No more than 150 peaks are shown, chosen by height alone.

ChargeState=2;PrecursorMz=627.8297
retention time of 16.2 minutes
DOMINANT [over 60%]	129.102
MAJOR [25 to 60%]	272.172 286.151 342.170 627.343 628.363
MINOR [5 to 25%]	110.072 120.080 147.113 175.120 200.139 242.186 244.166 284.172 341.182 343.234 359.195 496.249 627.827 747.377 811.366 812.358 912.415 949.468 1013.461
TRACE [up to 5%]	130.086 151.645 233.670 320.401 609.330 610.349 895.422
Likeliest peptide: IKTTPAM(ox)PDHK
Match probability: 99%
Formula: C54H91N15O17S
Monoisotopic mass: 1253.6438 Da
Precursor error: +0.8 ppm
Intensity explained: 47%
Bond coverage: 6 of 10
Source protein: Acetate kinase (ackA, B0M9X0)
Taxon: Anaerostipes caccae
Observed mass: 1253.645 Da
Fragment annotation:
mz,ion
147.113,y1
284.172,y2
496.249,y4
811.366,y7
912.415,y8
1013.461,y9
242.186,b2
343.234,b3
129.102,y1-H2O
130.086,y1-NH3
747.377,y7-CH4SO
949.468,y9-CH4SO
627.827,parent++
110.072,immonium H

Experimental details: Species listed for the study: Anaerostipes caccae and Pseudoramibacter alactolyticus. Sample details: material: cells; time: mid-exponential phase. The digestion used trypsin. Instrument = Q Exactive; fragmentation = HCD.